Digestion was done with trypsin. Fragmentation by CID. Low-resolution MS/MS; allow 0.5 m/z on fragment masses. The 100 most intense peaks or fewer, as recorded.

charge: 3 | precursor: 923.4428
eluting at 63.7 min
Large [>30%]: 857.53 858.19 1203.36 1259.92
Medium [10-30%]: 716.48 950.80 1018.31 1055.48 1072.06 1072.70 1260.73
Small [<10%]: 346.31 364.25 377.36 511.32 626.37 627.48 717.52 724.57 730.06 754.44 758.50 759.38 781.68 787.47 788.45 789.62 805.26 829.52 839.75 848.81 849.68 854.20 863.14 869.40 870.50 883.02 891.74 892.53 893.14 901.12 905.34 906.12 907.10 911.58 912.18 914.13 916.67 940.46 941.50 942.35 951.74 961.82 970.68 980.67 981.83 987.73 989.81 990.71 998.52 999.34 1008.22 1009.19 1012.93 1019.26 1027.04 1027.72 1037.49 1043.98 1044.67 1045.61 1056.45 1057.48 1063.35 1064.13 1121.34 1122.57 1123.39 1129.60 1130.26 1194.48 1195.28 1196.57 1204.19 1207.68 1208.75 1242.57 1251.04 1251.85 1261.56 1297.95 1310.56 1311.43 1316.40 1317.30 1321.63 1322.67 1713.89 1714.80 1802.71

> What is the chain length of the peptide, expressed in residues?
Peptide length = 26 residues.

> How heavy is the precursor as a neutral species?
It is 2767.307 Da, since (m/z − 1.00728) × 3 gives that value.

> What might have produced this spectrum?
HIIFDGADADPTGHNYGASIPIEMAR 99%

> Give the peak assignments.
346.31 [b3-H2O] | 364.25 [b3] | 626.37 [b5] | 627.48 [b5 M+1] | 716.48 [y6] | 717.52 [y6 M+1] | 829.52 [y7] | 857.53 [y16^2+] | 863.14 [b16^2+] | 869.40 [b8] | 870.50 [b8 M+1] | 916.67 [y8] | 950.80 [y18^2+] | 987.73 [y9] | 1008.22 [y19^2+] | 1018.31 [b20-H2O^2+] | 1027.04 [b20^2+] | 1044.67 [y10] | 1045.61 [y10 M+1] | 1055.48 [b10] | 1056.45 [b10 M+1] | 1072.06 [y21^2+] | 1129.60 [y22^2+] | 1196.57 [b23^2+] | 1203.36 [y23^2+] | 1207.68 [y11] | 1208.75 [y11 M+1] | 1251.04 [y24-NH3^2+ or y24-H2O^2+] | 1259.92 [y24^2+] | 1310.56 [b13] | 1311.43 [b13 M+1] | 1316.40 [y25^2+] | 1321.63 [y12] | 1322.67 [y12 M+1] | 1713.89 [y16] | 1714.80 [y16 M+1]

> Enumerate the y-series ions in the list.
y6, y7, y8, y9, y10, y11, y12, y16, y18, y19, y21, y22, y23, y24 and y25.

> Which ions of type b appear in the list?
b3, b5, b8, b10, b13, b16, b20 and b23.

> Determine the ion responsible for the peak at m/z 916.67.
m/z 916.67 = y8; the last 8 residues (SIPIEMAR), charge 1+.

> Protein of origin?
sulfite oxidase (CGI_10026671, K1RFW1), residues 295 to 320; it is shared, with other genes numbering 4.